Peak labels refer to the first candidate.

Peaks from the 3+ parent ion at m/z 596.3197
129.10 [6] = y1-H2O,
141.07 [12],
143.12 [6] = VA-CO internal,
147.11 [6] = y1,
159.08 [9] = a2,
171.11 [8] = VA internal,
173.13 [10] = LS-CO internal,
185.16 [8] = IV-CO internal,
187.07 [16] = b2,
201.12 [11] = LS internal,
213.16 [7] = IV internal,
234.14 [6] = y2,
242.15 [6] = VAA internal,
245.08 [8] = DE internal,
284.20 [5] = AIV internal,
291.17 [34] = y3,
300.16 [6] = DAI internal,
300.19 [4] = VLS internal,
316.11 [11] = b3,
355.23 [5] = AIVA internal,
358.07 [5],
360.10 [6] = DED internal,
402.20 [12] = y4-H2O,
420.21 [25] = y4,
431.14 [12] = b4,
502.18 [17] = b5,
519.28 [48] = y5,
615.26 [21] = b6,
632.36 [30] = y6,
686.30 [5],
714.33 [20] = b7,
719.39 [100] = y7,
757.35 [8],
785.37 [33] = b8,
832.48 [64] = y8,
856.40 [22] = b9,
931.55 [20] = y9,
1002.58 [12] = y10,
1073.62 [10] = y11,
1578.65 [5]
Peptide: ADEDAIVAAVLSIVEGSK (99%)
PTMs: none
Error: +0.7 ppm
Explained intensity: 95%
Measured neutral mass: 1785.937 Da
Order not shown by the fragments: A1-D2

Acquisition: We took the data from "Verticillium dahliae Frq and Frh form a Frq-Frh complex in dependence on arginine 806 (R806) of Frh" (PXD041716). The sample material stems from Verticillium dahliae JR2. The sample: strain: JR2; material: mycelium; medium: simulated xylem medium; time: 2 days; extract: GFP pull-down eluate. Proteins were subjected to digestion with trypsin. Instrument of acquisition: Q Exactive HF. Processing: isotope clusters collapsed and converted to charge 1; other peaks left as measured.